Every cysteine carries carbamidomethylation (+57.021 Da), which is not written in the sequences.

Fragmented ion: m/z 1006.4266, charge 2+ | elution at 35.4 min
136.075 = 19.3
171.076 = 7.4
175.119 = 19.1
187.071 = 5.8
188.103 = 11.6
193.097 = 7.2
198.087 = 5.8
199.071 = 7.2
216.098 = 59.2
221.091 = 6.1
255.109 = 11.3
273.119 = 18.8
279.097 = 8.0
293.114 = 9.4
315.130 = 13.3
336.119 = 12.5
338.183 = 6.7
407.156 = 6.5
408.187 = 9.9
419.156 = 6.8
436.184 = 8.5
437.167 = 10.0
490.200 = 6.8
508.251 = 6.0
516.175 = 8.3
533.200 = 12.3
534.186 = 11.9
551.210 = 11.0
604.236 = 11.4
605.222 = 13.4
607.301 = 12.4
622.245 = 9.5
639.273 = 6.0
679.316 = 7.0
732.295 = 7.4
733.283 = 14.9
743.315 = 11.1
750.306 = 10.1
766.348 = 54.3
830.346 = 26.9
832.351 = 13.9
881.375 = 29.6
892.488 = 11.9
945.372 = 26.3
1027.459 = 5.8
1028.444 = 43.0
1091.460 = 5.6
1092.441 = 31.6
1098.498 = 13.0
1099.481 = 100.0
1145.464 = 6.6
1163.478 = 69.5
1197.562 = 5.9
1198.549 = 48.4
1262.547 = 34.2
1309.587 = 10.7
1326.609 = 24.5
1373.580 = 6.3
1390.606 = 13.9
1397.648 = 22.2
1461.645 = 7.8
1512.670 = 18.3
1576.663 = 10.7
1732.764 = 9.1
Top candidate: NTGYDAQVAFN[Deamidated]SGNSM[Oxidation]YR
ID confidence: 99%
Modifications: deamidation on N11 and oxidation on M16 | Formula: C84H122N24O32S | Monoisotopic mass: 2010.8378 Da | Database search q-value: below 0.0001
Peak identities: [(136.075, "Imm-Y"), (175.119, "y1"), (187.071, "internal DA"), (188.103, "a2"), (193.097, "internal GY-CO"), (198.087, "b2-H2O"), (199.071, "b2-NH3"), (216.098, "b2"), (221.091, "internal GY"), (255.109, "b3-H2O"), (273.119, "b3"), (279.097, "internal YD"), (315.130, "internal DAQ"), (336.119, "internal GYD"), (338.183, "y2"), (407.156, "internal GYDA"), (408.187, "a4"), (419.156, "b4-NH3"), (436.184, "b4"), (437.167, "internal TGYD"), (508.251, "y4-CH4SO"), (533.200, "b5-H2O"), (534.186, "b5-NH3"), (551.210, "b5"), (604.236, "b6-H2O"), (605.222, "b6-NH3"), (622.245, "b6"), (679.316, "y6-CH4SO"), (732.295, "b7-H2O"), (733.283, "b7-NH3"), (743.315, "y6"), (750.306, "b7"), (766.348, "y7-CH4SO"), (830.346, "y7"), (832.351, "b8-NH3"), (881.375, "y8-CH4SO"), (945.372, "y8"), (1028.444, "y9-CH4SO"), (1092.441, "y9"), (1099.481, "y10-CH4SO"), (1145.464, "y10-H2O"), (1163.478, "y10"), (1198.549, "y11-CH4SO"), (1262.547, "y11"), (1326.609, "y12-CH4SO"), (1373.580, "y12-NH3"), (1390.606, "y12"), (1397.648, "y13-CH4SO"), (1461.645, "y13"), (1512.670, "y14-CH4SO"), (1576.663, "y14"), (1732.764, "y16-CH4SO")]

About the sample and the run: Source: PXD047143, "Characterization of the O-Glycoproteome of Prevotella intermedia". The biological material was derived from Prevotella intermedia ATCC 25611 = DSM 20706. Conditions of this sample: strain: ATCC 25611. Proteolytic enzyme: trypsin. Spectrometer: Orbitrap Fusion Lumos.